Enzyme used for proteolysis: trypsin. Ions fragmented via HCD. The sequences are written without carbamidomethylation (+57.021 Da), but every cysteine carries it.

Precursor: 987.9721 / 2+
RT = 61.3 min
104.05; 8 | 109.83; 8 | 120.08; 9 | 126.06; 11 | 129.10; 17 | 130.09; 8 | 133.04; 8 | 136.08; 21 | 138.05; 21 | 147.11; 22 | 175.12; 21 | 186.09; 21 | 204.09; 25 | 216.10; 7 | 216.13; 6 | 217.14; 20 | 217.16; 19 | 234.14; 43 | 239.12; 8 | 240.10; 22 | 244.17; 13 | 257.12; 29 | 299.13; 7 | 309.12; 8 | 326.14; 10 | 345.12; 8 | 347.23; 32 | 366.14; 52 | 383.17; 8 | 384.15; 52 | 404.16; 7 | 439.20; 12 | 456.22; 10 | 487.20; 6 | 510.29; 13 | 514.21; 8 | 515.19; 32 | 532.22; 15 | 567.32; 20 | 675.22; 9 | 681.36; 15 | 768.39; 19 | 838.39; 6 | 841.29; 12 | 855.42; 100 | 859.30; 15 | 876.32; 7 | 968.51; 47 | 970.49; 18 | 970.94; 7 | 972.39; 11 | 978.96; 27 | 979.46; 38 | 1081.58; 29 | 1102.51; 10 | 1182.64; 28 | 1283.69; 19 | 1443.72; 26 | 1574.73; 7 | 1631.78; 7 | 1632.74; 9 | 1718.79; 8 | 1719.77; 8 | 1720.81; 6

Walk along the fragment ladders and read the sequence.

In neutral form, the 2+ precursor at m/z 987.9721 has a mass of 1973.930 Da.

For the y series, read from the C-terminus and start from water plus a proton (19.018):
y1 147.11: +128.09 = K
y2 234.14: +87.03 = S
y3 347.23: +113.09 = L/I
y4 510.29: +163.06 = Y
y5 567.32: +57.03 = G
y6 681.36: +114.04 = N
y7 768.39: +87.03 = S
y8 855.42: +87.03 = S
y9 968.51: +113.09 = L/I
y10 1081.58: +113.07 = L/I
y11 1182.64: +101.06 = T
y12 1283.69: +101.05 = T
y13 1443.72: +160.03 = C(+57.02)
y15 1631.78: +188.06 = a gap that fits G + M, or S + T (order open)
Delta (MH+ - last y): 343.16 = an unread stretch

Stepping through the b ions from the N-terminus, beginning from a proton (1.007):
b2 186.09: +185.08 = a gap that fits A + N, or G + Q (order open)
b3 257.12: +71.03 = A
b(n) 532.22: +275.10 = a gap that fits M(+15.99) + Q (order open)

The complement of y 1631.78 lies 87.04 from b 257.12: S

These steps get as far as <185.08>AS<188.06>CTTLLSSNGYLSK, leaving the gaps open. I and L are not distinguished.

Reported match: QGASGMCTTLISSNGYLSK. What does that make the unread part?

Gap 185.08 -> QG (185.080)
Gap 188.06 -> GM (188.062)
Whole peptide: calculated 1973.919 Da, measured 1973.930.

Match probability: 0.99
What each peak is: 104.05: imm(M), 129.10: y1-H2O, 130.09: y1-NH3, 133.04: imm(C(cam)), 136.08: imm(Y), 147.11: y1, 186.09: b2, 216.10: internal GAS, 216.13: y2-H2O, 234.14: y2, 239.12: b3-H2O, 240.10: b3-NH3, 257.12: b3, 326.14: b4-H2O, 347.23: y3, 383.17: b5-H2O, 384.15: b5-NH3, 510.29: y4, 514.21: b6-H2O, 515.19: b6-NH3, 532.22: b6, 567.32: y5, 675.22: b7-NH3, 681.36: y6, 768.39: y7, 838.39: y8-NH3, 855.42: y8, 876.32: b9-H2O, 968.51: y9, 978.96: precursor-H2O++, 979.46: precursor-NH3++, 1081.58: y10, 1102.51: b11-H2O, 1182.64: y11, 1283.69: y12, 1443.72: y13, 1574.73: y14, 1631.78: y15, 1718.79: y16